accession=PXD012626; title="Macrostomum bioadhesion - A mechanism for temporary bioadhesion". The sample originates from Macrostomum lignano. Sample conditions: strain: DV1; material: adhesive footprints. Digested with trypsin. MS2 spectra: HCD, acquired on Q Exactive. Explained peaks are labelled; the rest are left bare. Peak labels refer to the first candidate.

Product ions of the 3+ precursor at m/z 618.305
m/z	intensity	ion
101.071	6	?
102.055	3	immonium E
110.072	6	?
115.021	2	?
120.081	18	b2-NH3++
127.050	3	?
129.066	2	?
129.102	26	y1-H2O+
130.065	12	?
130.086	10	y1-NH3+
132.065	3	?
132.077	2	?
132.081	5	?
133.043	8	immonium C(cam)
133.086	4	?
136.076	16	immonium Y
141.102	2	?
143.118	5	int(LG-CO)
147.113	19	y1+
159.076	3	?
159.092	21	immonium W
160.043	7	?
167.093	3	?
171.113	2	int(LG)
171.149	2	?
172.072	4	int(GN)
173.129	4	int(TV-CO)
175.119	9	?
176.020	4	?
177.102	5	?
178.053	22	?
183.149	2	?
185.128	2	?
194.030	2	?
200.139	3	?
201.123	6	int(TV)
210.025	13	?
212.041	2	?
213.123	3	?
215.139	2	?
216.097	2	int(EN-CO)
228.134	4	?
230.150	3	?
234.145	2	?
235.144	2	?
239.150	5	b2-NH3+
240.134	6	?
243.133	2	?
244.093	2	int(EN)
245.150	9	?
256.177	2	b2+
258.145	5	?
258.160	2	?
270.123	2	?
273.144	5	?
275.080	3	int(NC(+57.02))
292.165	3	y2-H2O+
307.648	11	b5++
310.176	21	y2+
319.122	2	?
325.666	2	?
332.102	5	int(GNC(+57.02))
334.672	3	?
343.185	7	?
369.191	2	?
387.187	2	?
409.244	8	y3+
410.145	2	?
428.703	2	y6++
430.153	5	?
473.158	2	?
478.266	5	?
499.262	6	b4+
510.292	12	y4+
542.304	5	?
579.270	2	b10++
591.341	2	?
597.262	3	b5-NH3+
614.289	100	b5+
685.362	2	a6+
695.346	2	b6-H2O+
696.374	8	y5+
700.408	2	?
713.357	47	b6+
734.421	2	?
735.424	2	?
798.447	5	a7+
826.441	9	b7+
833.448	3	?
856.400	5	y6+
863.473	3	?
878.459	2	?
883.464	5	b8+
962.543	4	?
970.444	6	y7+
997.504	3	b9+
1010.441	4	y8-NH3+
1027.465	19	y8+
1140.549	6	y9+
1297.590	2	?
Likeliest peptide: VRENDVLGNC(+57.02)WTVYK [99%]
Modified residues: carbamidomethylation on C10
Monoisotopic mass: 1851.8938 Da
Share of listed intensity explained: 66%
Order taken from the database: V1-R2, E3-N4